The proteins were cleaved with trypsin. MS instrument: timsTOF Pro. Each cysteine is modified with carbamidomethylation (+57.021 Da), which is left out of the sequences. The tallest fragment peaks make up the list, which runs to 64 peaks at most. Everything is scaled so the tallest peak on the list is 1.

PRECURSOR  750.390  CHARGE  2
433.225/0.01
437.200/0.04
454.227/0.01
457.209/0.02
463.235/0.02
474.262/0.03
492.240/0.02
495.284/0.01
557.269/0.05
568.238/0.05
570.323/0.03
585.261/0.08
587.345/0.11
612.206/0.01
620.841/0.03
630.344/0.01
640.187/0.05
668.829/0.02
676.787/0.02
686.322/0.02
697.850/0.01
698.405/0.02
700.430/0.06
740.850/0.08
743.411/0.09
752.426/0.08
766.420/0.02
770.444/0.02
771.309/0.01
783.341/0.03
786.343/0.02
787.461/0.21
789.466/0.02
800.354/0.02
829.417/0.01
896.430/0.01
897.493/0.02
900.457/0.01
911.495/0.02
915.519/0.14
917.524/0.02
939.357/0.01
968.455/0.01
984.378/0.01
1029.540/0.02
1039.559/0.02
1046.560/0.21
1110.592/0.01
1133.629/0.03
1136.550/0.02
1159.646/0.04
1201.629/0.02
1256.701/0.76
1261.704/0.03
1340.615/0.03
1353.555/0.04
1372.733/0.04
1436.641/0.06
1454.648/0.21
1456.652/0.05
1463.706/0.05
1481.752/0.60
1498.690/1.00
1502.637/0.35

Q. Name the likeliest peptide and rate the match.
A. QDPIMQSILQQAK (confident, 99%)

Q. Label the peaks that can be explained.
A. y4+ at 474.262; y5+ at 587.345; y6+ at 700.430; y7+ at 787.461; y8+ at 915.519; y9+ at 1046.560; y10+ at 1159.646; y11+ at 1256.701; b4+ at 454.227; b5+ at 585.261; b7+ at 800.354; y5-NH3+ at 570.323; y7-NH3+ at 770.444; y9-NH3+ at 1029.540; b4-NH3+ at 437.200; b5-NH3+ at 568.238; a5+ at 557.269; int DPIM at 457.209

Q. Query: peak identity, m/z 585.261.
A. The m/z 585.261 peak is b5+, meaning the first 5 residues (QDPIM), charge 1+.